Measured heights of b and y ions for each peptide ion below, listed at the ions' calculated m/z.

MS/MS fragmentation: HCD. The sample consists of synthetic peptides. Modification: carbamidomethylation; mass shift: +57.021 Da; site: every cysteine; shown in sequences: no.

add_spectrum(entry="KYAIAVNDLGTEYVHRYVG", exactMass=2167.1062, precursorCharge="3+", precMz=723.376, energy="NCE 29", ions=[
    (175.108,0.016,"y2"),
    (292.166,0.238,"b2"),
    (316.169,0.191,"y5++"),
    (338.171,0.032,"y3"),
    (363.203,0.222,"b3"),
    (365.703,0.111,"y6++"),
    (438.235,0.111,"b8++"),
    (447.235,0.159,"y7++"),
    (476.287,0.333,"b4"),
    (494.272,0.460,"y4"),
    (494.777,0.032,"b9++"),
    (511.756,0.095,"y8++"),
    (523.287,0.032,"b10++"),
    (547.324,0.270,"b5"),
    (562.280,0.127,"y9++"),
    (573.811,0.032,"b11++"),
    (590.791,0.175,"y10++"),
    (631.331,1.000,"y5"),
    (638.333,0.095,"b12++"),
    (646.392,0.238,"b6"),
    (704.846,0.079,"y12++"),
    (730.399,0.556,"y6"),
    (761.868,0.270,"y13++"),
    (811.402,0.286,"y14++"),
    (837.928,0.095,"b15++"),
    (846.921,0.540,"y15++"),
    (875.462,0.572,"b8"),
    (893.463,0.556,"y7"),
    (903.463,0.238,"y16++"),
    (915.979,0.064,"b16++"),
    (938.981,0.508,"y17++"),
    (988.546,0.127,"b9"),
    (1020.513,0.302,"y18++"),
    (1022.505,0.302,"y8"),
    (1045.568,0.127,"b10"),
    (1123.553,0.159,"y9"),
    (1146.615,0.048,"b11"),
    (1180.575,0.603,"y10"),
    (1275.658,0.095,"b12"),
    (1293.659,0.111,"y11"),
    (1408.686,0.032,"y12"),
    (1522.729,0.048,"y13")
])

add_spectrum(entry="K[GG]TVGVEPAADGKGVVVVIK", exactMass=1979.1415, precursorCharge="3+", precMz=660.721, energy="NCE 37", ions=[
    (147.113,1.000,"y1"),
    (260.197,0.770,"y2"),
    (344.193,0.300,"b2"),
    (359.265,0.310,"y3"),
    (443.261,0.410,"b3"),
    (449.808,0.090,"y9++"),
    (458.334,0.190,"y4"),
    (500.283,0.210,"b4"),
    (557.402,0.210,"y5"),
    (578.358,0.190,"y12++"),
    (599.351,0.370,"b5"),
    (626.885,0.820,"y13++"),
    (691.406,0.080,"y14++"),
    (712.381,0.080,"b14++"),
    (713.492,0.610,"y7"),
    (728.394,0.710,"b6"),
    (769.451,0.110,"y16++"),
    (841.587,0.100,"y8"),
    (896.484,0.180,"b8"),
    (898.608,0.290,"y9"),
    (1013.635,0.210,"y10"),
    (1084.672,0.230,"y11"),
    (1155.710,0.160,"y12"),
    (1252.762,0.610,"y13")
])

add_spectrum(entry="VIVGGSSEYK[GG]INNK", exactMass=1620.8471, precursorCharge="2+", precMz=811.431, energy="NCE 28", ions=[
    (147.113,0.040,"y1"),
    (213.160,0.850,"b2"),
    (261.156,0.110,"y2"),
    (312.228,0.100,"b3"),
    (369.250,0.060,"b4"),
    (375.199,0.300,"y3"),
    (426.271,0.020,"b5"),
    (488.283,0.210,"y4"),
    (513.303,0.020,"b6"),
    (598.799,0.060,"y9++"),
    (627.310,0.100,"y10++"),
    (655.820,0.300,"y11++"),
    (705.355,1.000,"y12++"),
    (730.421,0.190,"y5"),
    (761.897,0.110,"y13++"),
    (892.441,0.050,"b9"),
    (893.484,0.290,"y6"),
    (1022.527,0.140,"y7"),
    (1109.559,0.310,"y8"),
    (1134.579,0.040,"b10"),
    (1196.591,0.160,"y9"),
    (1247.663,0.060,"b11"),
    (1253.612,0.270,"y10"),
    (1310.634,0.850,"y11"),
    (1409.702,0.580,"y12")
])

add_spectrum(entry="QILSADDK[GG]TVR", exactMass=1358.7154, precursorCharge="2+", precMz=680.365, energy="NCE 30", ions=[
    (175.119,0.120,"y1"),
    (242.150,0.280,"b2"),
    (274.187,0.040,"y2"),
    (355.234,0.080,"b3"),
    (375.235,0.060,"y3"),
    (459.736,0.040,"y7++"),
    (503.252,0.120,"y8++"),
    (559.794,0.130,"y9++"),
    (616.336,0.020,"y10++"),
    (617.373,0.140,"y4"),
    (732.400,0.210,"y5"),
    (847.427,0.340,"y6"),
    (918.464,0.390,"y7"),
    (1005.496,0.890,"y8"),
    (1118.580,1.000,"y9"),
    (1231.664,0.040,"y10")
])

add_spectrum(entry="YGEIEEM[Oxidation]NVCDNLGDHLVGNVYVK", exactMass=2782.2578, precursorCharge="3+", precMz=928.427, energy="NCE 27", ions=[
    (147.113,0.104,"y1"),
    (221.092,0.312,"b2"),
    (246.181,0.125,"y2"),
    (350.135,1.000,"b3"),
    (409.245,0.146,"y3"),
    (463.219,0.250,"b4"),
    (508.313,0.042,"y4"),
    (514.798,0.083,"y9++"),
    (592.261,0.146,"b5"),
    (600.822,0.125,"y11++"),
    (622.356,0.021,"y5"),
    (657.364,0.062,"y12++"),
    (679.377,0.250,"y6"),
    (714.386,0.167,"y13++"),
    (721.304,0.083,"b6"),
    (771.899,0.125,"y14++"),
    (778.446,0.208,"y7"),
    (851.914,0.646,"y15++"),
    (891.530,0.104,"y8"),
    (901.449,0.312,"y16++"),
    (958.470,0.396,"y17++"),
    (1003.417,0.042,"b17++"),
    (1028.589,0.083,"y9"),
    (1031.988,0.375,"y18++"),
    (1052.951,0.042,"b18++"),
    (1081.451,0.083,"b9"),
    (1096.509,0.542,"y19++"),
    (1138.483,0.042,"b20++"),
    (1161.031,0.729,"y20++"),
    (1188.018,0.042,"b21++"),
    (1200.637,0.146,"y11"),
    (1217.573,0.208,"y21++"),
    (1269.549,0.021,"b22++"),
    (1310.604,0.042,"y23++"),
    (1313.721,0.042,"y12"),
    (1427.764,0.062,"y13"),
    (1542.791,0.042,"y14"),
    (1702.822,0.062,"y15")
])

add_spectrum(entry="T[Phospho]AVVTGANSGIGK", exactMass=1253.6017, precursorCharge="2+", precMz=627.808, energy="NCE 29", ions=[
    (147.113,0.040,"y1"),
    (204.134,0.100,"y2"),
    (253.058,0.050,"b2"),
    (317.218,0.020,"y3"),
    (352.127,0.320,"b3"),
    (374.240,0.050,"y4"),
    (402.714,0.020,"y9++"),
    (451.195,0.010,"b4"),
    (452.248,0.010,"y10++"),
    (461.272,0.040,"y5"),
    (575.315,0.070,"y6"),
    (646.352,0.070,"y7"),
    (703.373,0.370,"y8"),
    (804.421,0.740,"y9"),
    (903.489,1.000,"y10"),
    (1002.558,0.070,"y11"),
    (1073.595,0.050,"y12")
])

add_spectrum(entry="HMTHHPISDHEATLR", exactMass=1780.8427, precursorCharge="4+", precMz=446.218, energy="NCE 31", ions=[
    (175.119,0.408,"y1"),
    (195.129,0.020,"y3++"),
    (269.107,0.367,"b2"),
    (288.203,0.102,"y2"),
    (322.640,0.245,"b5++"),
    (363.698,0.326,"y6++"),
    (370.154,0.326,"b3"),
    (371.166,0.061,"b6++"),
    (380.200,0.551,"y10+++"),
    (389.251,0.388,"y3"),
    (398.514,0.184,"b10+++"),
    (421.212,0.245,"y7++"),
    (425.886,0.163,"y11+++"),
    (427.708,0.041,"b7++"),
    (441.528,0.122,"b11+++"),
    (460.288,1.000,"y4"),
    (464.728,0.571,"y8++"),
    (471.573,0.082,"y12+++"),
    (505.255,0.020,"y13+++"),
    (507.213,0.490,"b4"),
    (521.270,0.367,"y9++"),
    (528.738,0.388,"b9++"),
    (548.935,0.020,"y14+++"),
    (569.796,0.877,"y10++"),
    (589.330,0.510,"y5"),
    (638.326,0.102,"y11++"),
    (644.272,0.163,"b5"),
    (726.389,0.122,"y6"),
    (841.416,0.061,"y7"),
    (928.448,0.265,"y8"),
    (1041.532,0.041,"y9"),
    (1056.468,0.041,"b9")
])

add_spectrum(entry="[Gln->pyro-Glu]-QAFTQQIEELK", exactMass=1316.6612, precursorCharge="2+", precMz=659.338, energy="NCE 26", ions=[
    (147.113,0.500,"y1"),
    (183.076,0.040,"b2"),
    (260.197,0.380,"y2"),
    (330.145,0.240,"b3"),
    (389.239,0.280,"y3"),
    (431.193,0.570,"b4"),
    (444.245,0.090,"y7++"),
    (494.769,0.310,"y8++"),
    (518.282,0.710,"y4"),
    (559.251,0.180,"b5"),
    (568.303,0.200,"y9++"),
    (631.366,0.690,"y5"),
    (687.310,0.370,"b6"),
    (759.425,1.000,"y6"),
    (800.394,0.260,"b7"),
    (887.483,0.590,"y7"),
    (929.436,0.040,"b8"),
    (988.531,0.330,"y8")
])